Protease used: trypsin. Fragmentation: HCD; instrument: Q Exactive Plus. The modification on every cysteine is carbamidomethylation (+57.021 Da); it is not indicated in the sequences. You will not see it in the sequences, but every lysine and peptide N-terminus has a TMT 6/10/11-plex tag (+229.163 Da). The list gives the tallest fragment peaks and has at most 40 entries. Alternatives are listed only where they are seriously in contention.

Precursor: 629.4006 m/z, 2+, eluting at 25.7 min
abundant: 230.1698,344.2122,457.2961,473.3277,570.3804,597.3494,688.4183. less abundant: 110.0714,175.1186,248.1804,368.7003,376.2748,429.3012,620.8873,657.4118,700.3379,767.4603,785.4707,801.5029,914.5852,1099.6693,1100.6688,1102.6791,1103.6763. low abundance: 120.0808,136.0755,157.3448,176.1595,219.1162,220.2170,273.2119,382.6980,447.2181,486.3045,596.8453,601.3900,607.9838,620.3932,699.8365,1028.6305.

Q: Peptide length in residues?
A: Number of residues: 7.

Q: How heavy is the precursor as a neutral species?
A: 1256.787 Da; that is (m/z − 1.00728) times 2.

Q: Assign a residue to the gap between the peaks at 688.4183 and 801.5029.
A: The two peaks differ by 113.0846; this matches leucine or isoleucine (L/I), residue mass 113.0841.

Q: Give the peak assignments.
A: y1 376.2748 | y2 473.3277 | y3 601.3900 | y4 688.4183 | y5 801.5029 | y6 914.5852 | b1 344.2122 | b2 457.2961 | b3 570.3804 | b4 657.4118 | b5 785.4707 | b5-18 767.4603 | a2 429.3012 | prec-18^2+ 620.3932 | prec-17^2+ 620.8873 | whole tag 230.1698

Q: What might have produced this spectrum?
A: NLISQPK
Estimated probability: 99%

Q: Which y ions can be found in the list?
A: y1, y2, y3, y4, y5 and y6.

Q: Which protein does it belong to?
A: Glycosyltransferase family 2 protein (E8L03_13030, A0ABX6NI17), residues 152 to 158 (not unique: other genes encoding it, 1).

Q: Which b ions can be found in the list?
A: b1, b2, b3, b4 and b5.